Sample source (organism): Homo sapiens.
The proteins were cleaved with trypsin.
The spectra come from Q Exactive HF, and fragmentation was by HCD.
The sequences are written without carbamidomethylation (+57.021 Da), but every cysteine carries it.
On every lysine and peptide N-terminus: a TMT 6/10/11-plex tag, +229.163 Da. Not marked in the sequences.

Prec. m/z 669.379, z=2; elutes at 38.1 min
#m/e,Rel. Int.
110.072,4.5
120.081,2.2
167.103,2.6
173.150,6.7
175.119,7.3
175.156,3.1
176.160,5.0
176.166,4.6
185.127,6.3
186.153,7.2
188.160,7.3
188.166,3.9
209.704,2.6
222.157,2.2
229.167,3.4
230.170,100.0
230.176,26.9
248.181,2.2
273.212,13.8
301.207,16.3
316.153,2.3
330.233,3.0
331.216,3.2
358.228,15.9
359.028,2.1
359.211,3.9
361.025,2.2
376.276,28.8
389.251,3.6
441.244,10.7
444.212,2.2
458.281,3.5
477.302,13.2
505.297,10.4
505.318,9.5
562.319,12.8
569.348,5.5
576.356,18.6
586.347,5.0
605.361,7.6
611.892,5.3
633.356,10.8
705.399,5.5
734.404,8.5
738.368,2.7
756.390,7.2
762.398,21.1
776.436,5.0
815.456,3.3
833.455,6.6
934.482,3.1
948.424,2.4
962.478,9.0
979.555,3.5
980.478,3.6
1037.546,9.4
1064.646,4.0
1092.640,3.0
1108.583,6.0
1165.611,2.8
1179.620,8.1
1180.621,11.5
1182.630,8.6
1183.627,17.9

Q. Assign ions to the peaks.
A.
y1: 376.276
y2: 505.318
y3: 576.356
y4: 705.399
y5: 776.436
y6: 833.455
y8: 1037.546
b1: 301.207
b2: 358.228
b3: 505.297
b4: 562.319
b5: 633.356
b6: 762.398
b8: 962.478
a1: 273.212
a2: 330.233
a3: 477.302
a5: 605.361
a6: 734.404
a8: 934.482
immonium F: 120.081
cleaved tag: 230.170

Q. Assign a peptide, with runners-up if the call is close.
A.
1) AGFGAEAEK - firm, 99%